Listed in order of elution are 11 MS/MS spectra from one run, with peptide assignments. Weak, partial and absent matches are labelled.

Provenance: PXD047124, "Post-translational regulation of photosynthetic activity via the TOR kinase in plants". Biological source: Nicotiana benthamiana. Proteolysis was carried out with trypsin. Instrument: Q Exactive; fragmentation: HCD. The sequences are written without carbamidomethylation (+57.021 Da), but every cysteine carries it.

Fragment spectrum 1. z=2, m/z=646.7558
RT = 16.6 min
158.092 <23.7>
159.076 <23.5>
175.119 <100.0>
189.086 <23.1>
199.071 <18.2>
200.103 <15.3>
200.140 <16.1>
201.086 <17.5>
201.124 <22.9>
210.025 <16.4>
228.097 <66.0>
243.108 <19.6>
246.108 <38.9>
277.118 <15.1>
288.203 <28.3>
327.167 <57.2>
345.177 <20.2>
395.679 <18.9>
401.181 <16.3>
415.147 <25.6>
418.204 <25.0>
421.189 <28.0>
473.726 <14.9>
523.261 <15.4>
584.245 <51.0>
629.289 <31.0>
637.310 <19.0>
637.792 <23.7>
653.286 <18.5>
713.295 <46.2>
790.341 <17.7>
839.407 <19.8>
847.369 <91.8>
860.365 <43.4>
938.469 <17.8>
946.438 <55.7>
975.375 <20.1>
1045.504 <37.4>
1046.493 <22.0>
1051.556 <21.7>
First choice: ESTDFEYCNK
Reliability: 0.99
Modified residues: only the fixed ones
Peaks accounted for:
158.092 <23.7> "unassigned"
159.076 <23.5> "unassigned"
175.119 <100.0> "unassigned"
189.086 <23.1> "a2+"
199.071 <18.2> "b2-H2O+"
200.103 <15.3> "unassigned"
200.140 <16.1> "unassigned"
201.086 <17.5> "unassigned"
201.124 <22.9> "unassigned"
210.025 <16.4> "unassigned"
228.097 <66.0> "unassigned"
243.108 <19.6> "unassigned"
246.108 <38.9> "unassigned"
277.118 <15.1> "unassigned"
288.203 <28.3> "unassigned"
327.167 <57.2> "unassigned"
345.177 <20.2> "unassigned"
395.679 <18.9> "unassigned"
401.181 <16.3> "unassigned"
415.147 <25.6> "b4-H2O+"
418.204 <25.0> "unassigned"
421.189 <28.0> "y3+"
473.726 <14.9> "unassigned"
523.261 <15.4> "unassigned"
584.245 <51.0> "y4+"
629.289 <31.0> "unassigned"
637.310 <19.0> "unassigned"
637.792 <23.7> "unassigned"
653.286 <18.5> "unassigned"
713.295 <46.2> "y5+"
790.341 <17.7> "unassigned"
839.407 <19.8> "unassigned"
847.369 <91.8> "unassigned"
860.365 <43.4> "y6+"
938.469 <17.8> "unassigned"
946.438 <55.7> "unassigned"
975.375 <20.1> "unassigned"
1045.504 <37.4> "unassigned"
1046.493 <22.0> "unassigned"
1051.556 <21.7> "unassigned"

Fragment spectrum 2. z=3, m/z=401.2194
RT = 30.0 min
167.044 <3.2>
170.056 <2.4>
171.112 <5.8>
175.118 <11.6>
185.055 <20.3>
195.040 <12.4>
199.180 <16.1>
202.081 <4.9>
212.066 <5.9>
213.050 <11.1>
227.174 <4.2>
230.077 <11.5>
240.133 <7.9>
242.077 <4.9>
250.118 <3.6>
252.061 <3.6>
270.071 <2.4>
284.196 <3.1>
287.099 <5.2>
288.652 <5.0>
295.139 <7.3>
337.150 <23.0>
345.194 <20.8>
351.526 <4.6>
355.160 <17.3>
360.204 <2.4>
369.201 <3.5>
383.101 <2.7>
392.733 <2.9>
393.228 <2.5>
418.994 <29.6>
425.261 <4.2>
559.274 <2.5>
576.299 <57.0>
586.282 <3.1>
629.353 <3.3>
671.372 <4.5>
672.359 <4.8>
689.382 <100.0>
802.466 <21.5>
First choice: no peptide assigned

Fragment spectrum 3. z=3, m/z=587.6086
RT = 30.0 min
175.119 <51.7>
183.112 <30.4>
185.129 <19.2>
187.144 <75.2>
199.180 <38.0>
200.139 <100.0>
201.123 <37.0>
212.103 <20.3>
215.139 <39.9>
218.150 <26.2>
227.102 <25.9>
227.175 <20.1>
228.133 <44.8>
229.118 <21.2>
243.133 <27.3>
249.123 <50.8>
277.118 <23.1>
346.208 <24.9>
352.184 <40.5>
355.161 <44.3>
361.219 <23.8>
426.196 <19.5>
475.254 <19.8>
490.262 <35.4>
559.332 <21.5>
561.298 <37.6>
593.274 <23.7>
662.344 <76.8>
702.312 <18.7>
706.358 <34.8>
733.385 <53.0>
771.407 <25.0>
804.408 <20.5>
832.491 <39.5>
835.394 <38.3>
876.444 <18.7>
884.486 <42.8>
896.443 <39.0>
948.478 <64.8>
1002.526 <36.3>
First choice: not identified

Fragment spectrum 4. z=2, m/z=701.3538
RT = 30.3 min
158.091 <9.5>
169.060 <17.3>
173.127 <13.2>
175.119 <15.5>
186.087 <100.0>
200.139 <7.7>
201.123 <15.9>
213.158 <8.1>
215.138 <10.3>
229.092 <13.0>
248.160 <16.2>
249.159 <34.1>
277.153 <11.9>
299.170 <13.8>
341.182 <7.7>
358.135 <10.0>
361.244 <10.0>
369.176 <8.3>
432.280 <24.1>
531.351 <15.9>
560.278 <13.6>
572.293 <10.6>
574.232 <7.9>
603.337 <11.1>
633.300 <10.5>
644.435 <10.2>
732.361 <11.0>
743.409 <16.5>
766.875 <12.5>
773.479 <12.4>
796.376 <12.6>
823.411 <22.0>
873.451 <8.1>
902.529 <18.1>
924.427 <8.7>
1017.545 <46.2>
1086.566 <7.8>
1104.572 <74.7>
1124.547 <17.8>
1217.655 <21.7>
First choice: YLSLQYDIEEK with an M+1 precursor
Reliability: 0.75
Peaks accounted for:
158.091 <9.5> "unassigned"
169.060 <17.3> "unassigned"
173.127 <13.2> "unassigned"
175.119 <15.5> "unassigned"
186.087 <100.0> "unassigned"
200.139 <7.7> "unassigned"
201.123 <15.9> "unassigned"
213.158 <8.1> "unassigned"
215.138 <10.3> "unassigned"
229.092 <13.0> "unassigned"
248.160 <16.2> "unassigned"
249.159 <34.1> "a2+"
277.153 <11.9> "b2+"
299.170 <13.8> "unassigned"
341.182 <7.7> "unassigned"
358.135 <10.0> "unassigned"
361.244 <10.0> "unassigned"
369.176 <8.3> "unassigned"
432.280 <24.1> "unassigned"
531.351 <15.9> "unassigned"
560.278 <13.6> "unassigned"
572.293 <10.6> "unassigned"
574.232 <7.9> "unassigned"
603.337 <11.1> "unassigned"
633.300 <10.5> "y5+"
644.435 <10.2> "unassigned"
732.361 <11.0> "unassigned"
743.409 <16.5> "unassigned"
766.875 <12.5> "unassigned"
773.479 <12.4> "unassigned"
796.376 <12.6> "y6+"
823.411 <22.0> "unassigned"
873.451 <8.1> "unassigned"
902.529 <18.1> "unassigned"
924.427 <8.7> "y7+"
1017.545 <46.2> "unassigned"
1086.566 <7.8> "unassigned"
1104.572 <74.7> "unassigned"
1124.547 <17.8> "y9+"
1217.655 <21.7> "unassigned"

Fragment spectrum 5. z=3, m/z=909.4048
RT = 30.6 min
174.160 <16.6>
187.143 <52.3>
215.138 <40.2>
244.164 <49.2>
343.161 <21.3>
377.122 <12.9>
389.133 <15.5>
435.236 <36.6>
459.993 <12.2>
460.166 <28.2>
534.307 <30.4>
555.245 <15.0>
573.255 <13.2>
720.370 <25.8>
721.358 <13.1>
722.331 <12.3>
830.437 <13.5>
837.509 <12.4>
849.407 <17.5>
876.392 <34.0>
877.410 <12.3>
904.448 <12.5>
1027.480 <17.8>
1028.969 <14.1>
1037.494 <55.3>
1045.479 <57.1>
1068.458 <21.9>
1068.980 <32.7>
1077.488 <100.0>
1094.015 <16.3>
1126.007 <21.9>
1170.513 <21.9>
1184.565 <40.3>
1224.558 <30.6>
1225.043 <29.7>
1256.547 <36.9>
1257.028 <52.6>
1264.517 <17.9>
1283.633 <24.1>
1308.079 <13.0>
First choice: ITGDDAPGETWHM[Dioxidation]VFSTEGEVPYR
Reliability: 0.20
Also possible: ITGDDAPGETW[Dioxidation]HMVFSTEGEVPYR, probability 0.15
Peaks accounted for under the best match:
174.160 <16.6> "unassigned"
187.143 <52.3> "a2+"
215.138 <40.2> "b2+"
244.164 <49.2> "a3+"
343.161 <21.3> "unassigned"
377.122 <12.9> "unassigned"
389.133 <15.5> "internal-TGDD"
435.236 <36.6> "y3+"
459.993 <12.2> "unassigned"
460.166 <28.2> "unassigned"
534.307 <30.4> "y4+"
555.245 <15.0> "b6-H2O+"
573.255 <13.2> "b6+"
720.370 <25.8> "y6+"
721.358 <13.1> "unassigned"
722.331 <12.3> "unassigned"
830.437 <13.5> "unassigned"
837.509 <12.4> "unassigned"
849.407 <17.5> "y7+"
876.392 <34.0> "y14-H2O++"
877.410 <12.3> "unassigned"
904.448 <12.5> "unassigned"
1027.480 <17.8> "unassigned"
1028.969 <14.1> "y17++"
1037.494 <55.3> "y9+"
1045.479 <57.1> "unassigned"
1068.458 <21.9> "unassigned"
1068.980 <32.7> "y18-NH3++"
1077.488 <100.0> "y18++"
1094.015 <16.3> "unassigned"
1126.007 <21.9> "unassigned"
1170.513 <21.9> "y20++"
1184.565 <40.3> "y10+"
1224.558 <30.6> "unassigned"
1225.043 <29.7> "unassigned"
1256.547 <36.9> "y22++"
1257.028 <52.6> "unassigned"
1264.517 <17.9> "unassigned"
1283.633 <24.1> "y11+"
1308.079 <13.0> "unassigned"

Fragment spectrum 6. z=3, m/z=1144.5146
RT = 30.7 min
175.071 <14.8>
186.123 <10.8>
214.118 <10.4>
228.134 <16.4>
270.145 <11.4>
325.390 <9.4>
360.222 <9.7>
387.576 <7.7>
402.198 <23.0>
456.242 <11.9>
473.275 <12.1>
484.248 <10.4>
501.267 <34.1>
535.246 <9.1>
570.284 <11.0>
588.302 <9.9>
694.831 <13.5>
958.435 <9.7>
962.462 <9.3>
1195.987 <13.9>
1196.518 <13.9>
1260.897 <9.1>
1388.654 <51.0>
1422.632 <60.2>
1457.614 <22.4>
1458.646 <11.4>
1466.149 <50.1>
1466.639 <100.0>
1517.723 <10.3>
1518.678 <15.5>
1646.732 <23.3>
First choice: unknown

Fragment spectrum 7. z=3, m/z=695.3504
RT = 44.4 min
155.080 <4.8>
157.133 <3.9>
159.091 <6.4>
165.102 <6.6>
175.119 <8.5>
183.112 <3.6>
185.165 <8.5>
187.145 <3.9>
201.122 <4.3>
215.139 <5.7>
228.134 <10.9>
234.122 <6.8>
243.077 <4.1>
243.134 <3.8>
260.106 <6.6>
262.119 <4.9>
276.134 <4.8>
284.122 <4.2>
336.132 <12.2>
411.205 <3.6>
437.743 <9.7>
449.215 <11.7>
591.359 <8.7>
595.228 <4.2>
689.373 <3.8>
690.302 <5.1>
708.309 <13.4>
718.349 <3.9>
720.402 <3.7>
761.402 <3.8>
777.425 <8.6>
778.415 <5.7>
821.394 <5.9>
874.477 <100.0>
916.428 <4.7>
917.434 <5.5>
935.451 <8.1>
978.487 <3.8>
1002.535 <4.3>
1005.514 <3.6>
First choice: VCPS[Formyl]HVLNFQPGEAFVVR
Reliability: 0.70
Also possible: [Formyl]-VCPSHVLNFQPGEAFVVR, probability 0.15
Peaks accounted for under the best match:
155.080 <4.8> "internal-PG"
157.133 <3.9> "unassigned"
159.091 <6.4> "unassigned"
165.102 <6.6> "unassigned"
175.119 <8.5> "y1+"
183.112 <3.6> "unassigned"
185.165 <8.5> "unassigned"
187.145 <3.9> "unassigned"
201.122 <4.3> "unassigned"
215.139 <5.7> "unassigned"
228.134 <10.9> "internal-LN"
234.122 <6.8> "internal-NF-CO"
243.077 <4.1> "unassigned"
243.134 <3.8> "unassigned"
260.106 <6.6> "b2+"
262.119 <4.9> "internal-NF"
276.134 <4.8> "internal-FQ"
284.122 <4.2> "internal-PGE"
336.132 <12.2> "unassigned"
411.205 <3.6> "b7++"
437.743 <9.7> "y8++"
449.215 <11.7> "internal-PS[Formyl]HV"
591.359 <8.7> "y5+"
595.228 <4.2> "unassigned"
689.373 <3.8> "unassigned"
690.302 <5.1> "b6-H2O+"
708.309 <13.4> "b6+"
718.349 <3.9> "unassigned"
720.402 <3.7> "y6+"
761.402 <3.8> "unassigned"
777.425 <8.6> "y7+"
778.415 <5.7> "unassigned"
821.394 <5.9> "b7+"
874.477 <100.0> "y8+"
916.428 <4.7> "unassigned"
917.434 <5.5> "b8-H2O+"
935.451 <8.1> "unassigned"
978.487 <3.8> "unassigned"
1002.535 <4.3> "y9+"
1005.514 <3.6> "unassigned"

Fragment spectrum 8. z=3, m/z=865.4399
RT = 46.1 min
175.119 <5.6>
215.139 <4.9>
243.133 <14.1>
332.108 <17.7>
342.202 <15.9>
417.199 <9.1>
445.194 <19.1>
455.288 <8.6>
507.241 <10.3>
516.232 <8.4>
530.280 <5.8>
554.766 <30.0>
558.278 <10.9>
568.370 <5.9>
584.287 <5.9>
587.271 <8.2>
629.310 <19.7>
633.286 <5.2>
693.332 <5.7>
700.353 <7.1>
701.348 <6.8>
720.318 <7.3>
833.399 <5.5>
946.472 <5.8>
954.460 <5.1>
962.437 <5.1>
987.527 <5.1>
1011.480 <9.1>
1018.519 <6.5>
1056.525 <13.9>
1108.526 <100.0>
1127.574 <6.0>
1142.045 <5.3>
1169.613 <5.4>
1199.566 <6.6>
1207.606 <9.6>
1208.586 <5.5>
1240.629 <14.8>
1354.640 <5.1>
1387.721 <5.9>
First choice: not identified

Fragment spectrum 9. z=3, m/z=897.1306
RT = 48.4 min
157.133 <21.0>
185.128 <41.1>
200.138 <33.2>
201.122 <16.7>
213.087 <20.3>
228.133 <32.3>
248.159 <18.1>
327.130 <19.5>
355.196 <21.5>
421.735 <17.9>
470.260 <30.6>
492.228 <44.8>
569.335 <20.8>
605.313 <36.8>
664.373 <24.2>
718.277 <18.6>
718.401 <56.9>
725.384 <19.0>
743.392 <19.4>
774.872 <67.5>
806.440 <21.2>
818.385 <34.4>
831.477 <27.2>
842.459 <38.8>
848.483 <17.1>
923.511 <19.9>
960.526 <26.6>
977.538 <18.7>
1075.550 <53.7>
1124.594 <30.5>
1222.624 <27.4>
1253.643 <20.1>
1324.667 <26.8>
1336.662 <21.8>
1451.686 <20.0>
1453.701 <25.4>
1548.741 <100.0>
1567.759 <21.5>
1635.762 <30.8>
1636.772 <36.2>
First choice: no peptide assigned

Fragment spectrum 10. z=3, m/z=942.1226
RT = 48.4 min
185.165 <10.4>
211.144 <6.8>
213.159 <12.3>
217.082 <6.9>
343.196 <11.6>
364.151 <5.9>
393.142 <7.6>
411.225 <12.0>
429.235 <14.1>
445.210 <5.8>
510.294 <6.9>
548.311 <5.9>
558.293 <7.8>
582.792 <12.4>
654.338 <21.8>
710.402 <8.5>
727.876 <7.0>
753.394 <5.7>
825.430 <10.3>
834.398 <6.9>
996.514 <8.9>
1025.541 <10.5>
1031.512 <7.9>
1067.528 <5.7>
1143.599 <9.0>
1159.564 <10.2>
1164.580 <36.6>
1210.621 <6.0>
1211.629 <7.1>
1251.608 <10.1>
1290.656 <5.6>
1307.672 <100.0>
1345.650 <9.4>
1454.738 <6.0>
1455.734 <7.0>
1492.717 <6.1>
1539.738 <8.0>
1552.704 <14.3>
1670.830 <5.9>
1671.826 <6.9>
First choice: LGGSALAQAFDQIGDESPDLDDVSYLK
Reliability: 0.40
Peaks accounted for:
185.165 <10.4> "unassigned"
211.144 <6.8> "unassigned"
213.159 <12.3> "unassigned"
217.082 <6.9> "unassigned"
343.196 <11.6> "internal-SALA"
364.151 <5.9> "unassigned"
393.142 <7.6> "unassigned"
411.225 <12.0> "unassigned"
429.235 <14.1> "unassigned"
445.210 <5.8> "unassigned"
510.294 <6.9> "y4+"
548.311 <5.9> "unassigned"
558.293 <7.8> "unassigned"
582.792 <12.4> "y10++"
654.338 <21.8> "unassigned"
710.402 <8.5> "unassigned"
727.876 <7.0> "unassigned"
753.394 <5.7> "unassigned"
825.430 <10.3> "unassigned"
834.398 <6.9> "unassigned"
996.514 <8.9> "unassigned"
1025.541 <10.5> "unassigned"
1031.512 <7.9> "b11+"
1067.528 <5.7> "y9+"
1143.599 <9.0> "unassigned"
1159.564 <10.2> "b12+"
1164.580 <36.6> "y10+"
1210.621 <6.0> "unassigned"
1211.629 <7.1> "unassigned"
1251.608 <10.1> "y11+"
1290.656 <5.6> "unassigned"
1307.672 <100.0> "unassigned"
1345.650 <9.4> "unassigned"
1454.738 <6.0> "unassigned"
1455.734 <7.0> "unassigned"
1492.717 <6.1> "unassigned"
1539.738 <8.0> "unassigned"
1552.704 <14.3> "y14+"
1670.830 <5.9> "unassigned"
1671.826 <6.9> "unassigned"

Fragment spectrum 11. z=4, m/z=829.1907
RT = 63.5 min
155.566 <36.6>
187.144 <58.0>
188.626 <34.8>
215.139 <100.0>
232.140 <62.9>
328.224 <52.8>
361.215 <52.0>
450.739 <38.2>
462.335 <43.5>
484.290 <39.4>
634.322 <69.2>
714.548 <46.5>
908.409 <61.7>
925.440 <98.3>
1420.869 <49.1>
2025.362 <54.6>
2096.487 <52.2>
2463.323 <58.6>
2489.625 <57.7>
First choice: TLLVTAPGLGQYISGAILFEETLYQSTVDGR with an M+1 precursor
Reliability: 0.60
Peaks accounted for:
155.566 <36.6> "unassigned"
187.144 <58.0> "a2+"
188.626 <34.8> "unassigned"
215.139 <100.0> "b2+"
232.140 <62.9> "y2+"
328.224 <52.8> "b3+"
361.215 <52.0> "unassigned"
450.739 <38.2> "unassigned"
462.335 <43.5> "unassigned"
484.290 <39.4> "unassigned"
634.322 <69.2> "y6+"
714.548 <46.5> "unassigned"
908.409 <61.7> "y8-NH3+"
925.440 <98.3> "y8+"
1420.869 <49.1> "unassigned"
2025.362 <54.6> "unassigned"
2096.487 <52.2> "unassigned"
2463.323 <58.6> "unassigned"
2489.625 <57.7> "unassigned"